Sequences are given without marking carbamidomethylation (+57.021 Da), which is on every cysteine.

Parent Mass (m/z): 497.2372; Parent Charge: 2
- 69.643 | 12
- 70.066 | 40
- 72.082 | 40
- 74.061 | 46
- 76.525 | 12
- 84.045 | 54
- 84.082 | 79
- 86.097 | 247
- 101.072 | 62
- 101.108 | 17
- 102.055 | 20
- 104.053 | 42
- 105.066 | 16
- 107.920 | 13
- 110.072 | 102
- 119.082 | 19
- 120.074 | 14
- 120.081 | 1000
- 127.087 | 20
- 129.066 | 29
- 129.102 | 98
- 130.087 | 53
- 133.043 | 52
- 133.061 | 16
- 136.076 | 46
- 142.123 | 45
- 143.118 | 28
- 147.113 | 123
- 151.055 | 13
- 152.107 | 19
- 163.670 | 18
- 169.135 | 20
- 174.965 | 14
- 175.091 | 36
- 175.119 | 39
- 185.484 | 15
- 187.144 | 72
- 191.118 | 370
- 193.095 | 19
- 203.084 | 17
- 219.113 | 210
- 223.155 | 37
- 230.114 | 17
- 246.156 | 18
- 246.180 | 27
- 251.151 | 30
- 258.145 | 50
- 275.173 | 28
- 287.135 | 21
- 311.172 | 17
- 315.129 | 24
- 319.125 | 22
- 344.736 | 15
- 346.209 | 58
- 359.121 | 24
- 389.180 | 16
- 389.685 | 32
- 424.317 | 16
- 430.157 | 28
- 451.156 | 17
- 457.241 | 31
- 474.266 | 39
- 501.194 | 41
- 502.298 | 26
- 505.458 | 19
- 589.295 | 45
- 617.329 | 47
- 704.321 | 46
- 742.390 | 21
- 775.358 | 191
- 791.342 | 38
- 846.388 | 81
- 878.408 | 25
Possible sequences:
1. FAADDQAQK (0.99)
PTMs: none | Elemental formula: C42H64N12O16 | Theoretical neutral mass: 992.4563 Da | Matched intensity: 62% | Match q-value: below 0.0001 | Residues whose order the peaks leave open: none
What each peak is: {"84.045": "immonium Q-NH3", "84.082": "immonium K-NH3", "101.072": "immonium Q", "101.108": "immonium K", "120.081": "immonium F", "129.102": "y1-H2O", "130.087": "y1-NH3", "147.113": "y1", "191.118": "a2", "219.113": "b2", "258.145": "y2-NH3", "275.173": "y2", "315.129": "int(DQA)", "346.209": "y3", "359.121": "int(DDQ)", "430.157": "int(ADDQ)", "457.241": "y4-NH3", "474.266": "y4", "589.295": "y5", "704.321": "y6", "775.358": "y7", "846.388": "y8"}

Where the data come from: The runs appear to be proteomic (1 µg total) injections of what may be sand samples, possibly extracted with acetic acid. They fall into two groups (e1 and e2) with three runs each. Proteins were subjected to digestion with trypsin. Which fragmentation method? HCD.